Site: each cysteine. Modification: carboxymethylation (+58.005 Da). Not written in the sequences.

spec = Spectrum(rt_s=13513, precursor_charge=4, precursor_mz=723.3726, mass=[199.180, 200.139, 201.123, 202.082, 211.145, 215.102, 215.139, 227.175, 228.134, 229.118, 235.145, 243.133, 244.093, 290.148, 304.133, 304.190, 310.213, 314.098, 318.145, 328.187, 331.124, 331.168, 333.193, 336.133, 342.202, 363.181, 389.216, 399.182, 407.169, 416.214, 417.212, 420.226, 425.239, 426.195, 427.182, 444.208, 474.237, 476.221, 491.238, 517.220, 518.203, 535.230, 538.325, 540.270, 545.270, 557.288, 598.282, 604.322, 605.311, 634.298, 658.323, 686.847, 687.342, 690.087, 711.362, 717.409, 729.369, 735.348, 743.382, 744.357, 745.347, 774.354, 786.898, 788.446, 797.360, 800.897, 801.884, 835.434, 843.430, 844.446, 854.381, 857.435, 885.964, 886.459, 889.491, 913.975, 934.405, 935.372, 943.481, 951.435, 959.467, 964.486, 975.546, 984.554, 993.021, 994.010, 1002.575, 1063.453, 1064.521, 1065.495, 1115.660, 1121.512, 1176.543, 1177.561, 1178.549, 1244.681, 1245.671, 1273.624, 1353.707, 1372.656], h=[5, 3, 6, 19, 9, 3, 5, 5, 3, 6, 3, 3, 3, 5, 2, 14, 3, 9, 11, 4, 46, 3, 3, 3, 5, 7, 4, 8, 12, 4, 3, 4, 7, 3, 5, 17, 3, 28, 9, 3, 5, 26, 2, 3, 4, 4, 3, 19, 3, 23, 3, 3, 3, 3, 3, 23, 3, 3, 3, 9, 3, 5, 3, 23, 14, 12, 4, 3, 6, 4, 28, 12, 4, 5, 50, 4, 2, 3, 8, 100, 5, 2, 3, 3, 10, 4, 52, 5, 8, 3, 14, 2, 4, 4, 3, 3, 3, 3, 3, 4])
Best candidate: MATGLYHCKPLVDILILPGYVQACR
How sure: 0.99
Alternative assignments: none
Elemental formula: C130H208N32O36S3; Monoisotopic mass: 2889.4591 Da; Mass error: +0.8 ppm; Intensity explained: 42%; Bond coverage: 18 of 24; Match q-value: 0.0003; Observed mass: 2889.461 Da; Cleavage: one end was not made by the enzyme; Residues whose order the peaks leave open: M1-T3, G4-L5, Y6-H7, P10-L11, C24-R25
Peak labels: {"951.435": "y8", "854.381": "y7", "476.221": "y8²⁺", "535.230": "y4", "634.298": "y5", "797.360": "y6", "857.435": "b15²⁺", "407.169": "y3", "800.897": "b14²⁺", "318.145": "int PGY", "744.357": "b13²⁺", "399.182": "y6²⁺", "1064.521": "y9", "425.239": "int PLVD", "342.202": "int DIL", "774.354": "b7", "518.203": "y4-NH3", "1063.453": "b9", "913.975": "b16²⁺", "1372.656": "b12", "328.187": "int LVD", "545.270": "int PGYVQ", "336.133": "y2", "310.213": "int PLV", "417.212": "int PGYV", "735.348": "b13-H2O²⁺", "517.220": "y4-H2O", "935.372": "b8", "686.847": "b12²⁺", "474.237": "b5", "1273.624": "b11", "934.405": "y8-NH3", "304.133": "b3", "538.325": "int PLVDI"}

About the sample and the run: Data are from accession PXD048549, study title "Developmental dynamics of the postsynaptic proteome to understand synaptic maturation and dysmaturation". Species in the dataset: Callithrix jacchus and Mus musculus. The sample: health: normal; time: adult; extract: postsynaptic density fraction. Proteins were proteolysed with trypsin. Instrument: Q Exactive HF-X, HCD.